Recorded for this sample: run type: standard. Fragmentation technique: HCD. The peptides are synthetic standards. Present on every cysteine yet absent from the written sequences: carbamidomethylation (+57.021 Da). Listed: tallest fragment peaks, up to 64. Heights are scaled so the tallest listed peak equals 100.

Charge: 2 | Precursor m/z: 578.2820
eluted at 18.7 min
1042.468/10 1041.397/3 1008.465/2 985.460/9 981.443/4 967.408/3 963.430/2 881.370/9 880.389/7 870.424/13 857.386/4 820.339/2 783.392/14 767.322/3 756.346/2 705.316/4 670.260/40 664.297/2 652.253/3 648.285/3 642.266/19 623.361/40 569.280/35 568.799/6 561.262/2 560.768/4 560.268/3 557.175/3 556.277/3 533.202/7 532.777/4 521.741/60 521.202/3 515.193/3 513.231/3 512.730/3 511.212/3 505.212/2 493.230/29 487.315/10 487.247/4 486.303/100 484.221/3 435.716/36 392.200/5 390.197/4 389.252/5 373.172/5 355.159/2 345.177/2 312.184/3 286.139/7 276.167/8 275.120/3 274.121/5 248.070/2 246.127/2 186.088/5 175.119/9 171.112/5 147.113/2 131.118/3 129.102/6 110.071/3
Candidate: LGDSCHPLTR
Certainty: 0.99
Formula: C47H78N16O16S
Calculated mass: 1154.5502 Da
Precursor error: -0.7 ppm
Share of listed intensity explained: 82%
Bonds covered: 9 of 9
Measured neutral mass: 1154.549 Da
Assigned peaks:
m/z 175.119: y1
m/z 276.167: y2
m/z 389.252: y3
m/z 486.303: y4
m/z 623.361: y5
m/z 312.184: y5^2+
m/z 783.392: y6
m/z 392.200: y6^2+
m/z 870.424: y7
m/z 435.716: y7^2+
m/z 985.460: y8
m/z 493.230: y8^2+
m/z 1042.468: y9
m/z 521.741: y9^2+
m/z 171.112: b2
m/z 286.139: b3
m/z 373.172: b4
m/z 533.202: b5
m/z 670.260: b6
m/z 767.322: b7
m/z 880.389: b8
m/z 981.443: b9
m/z 484.221: y8-H2O^2+
m/z 512.730: y9-H2O^2+
m/z 513.231: y9-NH3^2+
m/z 355.159: b4-H2O
m/z 515.193: b5-H2O
m/z 652.253: b6-H2O
m/z 963.430: b9-H2O
m/z 345.177: a4
m/z 642.266: a6
m/z 569.280: p-H2O^2+
m/z 248.070: int. SC
m/z 110.071: H immonium